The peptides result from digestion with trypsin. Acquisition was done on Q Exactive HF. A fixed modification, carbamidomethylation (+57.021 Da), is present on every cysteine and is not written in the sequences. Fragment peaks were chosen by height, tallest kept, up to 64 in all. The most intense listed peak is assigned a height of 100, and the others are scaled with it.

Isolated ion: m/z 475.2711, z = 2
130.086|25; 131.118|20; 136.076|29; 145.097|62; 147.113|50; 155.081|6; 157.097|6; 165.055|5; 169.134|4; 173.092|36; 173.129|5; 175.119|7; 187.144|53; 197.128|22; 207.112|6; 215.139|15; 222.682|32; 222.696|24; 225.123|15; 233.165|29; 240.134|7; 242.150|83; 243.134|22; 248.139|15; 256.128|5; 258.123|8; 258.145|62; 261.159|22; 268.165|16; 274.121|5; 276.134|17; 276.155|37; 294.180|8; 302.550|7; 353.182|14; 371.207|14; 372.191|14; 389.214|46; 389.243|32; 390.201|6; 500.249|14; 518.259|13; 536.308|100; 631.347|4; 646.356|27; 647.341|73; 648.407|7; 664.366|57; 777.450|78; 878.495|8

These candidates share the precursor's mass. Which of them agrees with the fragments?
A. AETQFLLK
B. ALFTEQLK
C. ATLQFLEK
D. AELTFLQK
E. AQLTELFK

Which one? C, ATLQFLEK.

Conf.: almost certain
Peak labels: y1-NH3 at 130.086, a2 at 145.097, y1 at 147.113, b2-H2O at 155.081, b2 at 173.092, int TL-CO at 187.144, int TL-H2O at 197.128, int TL at 215.139, int LE-H2O at 225.123, int FL-CO at 233.165, int LQ at 242.150, int LE at 243.134, int QF-CO at 248.139, y2-H2O at 258.145, int FL at 261.159, b3-H2O at 268.165, int QF at 276.134, y2 at 276.155, int FLE-H2O at 372.191, y3 at 389.243, int FLE at 390.201, int QFLE at 518.259, y4 at 536.308, y5-H2O at 646.356, y5-NH3 at 647.341, y5 at 664.366, y6 at 777.450, y7 at 878.495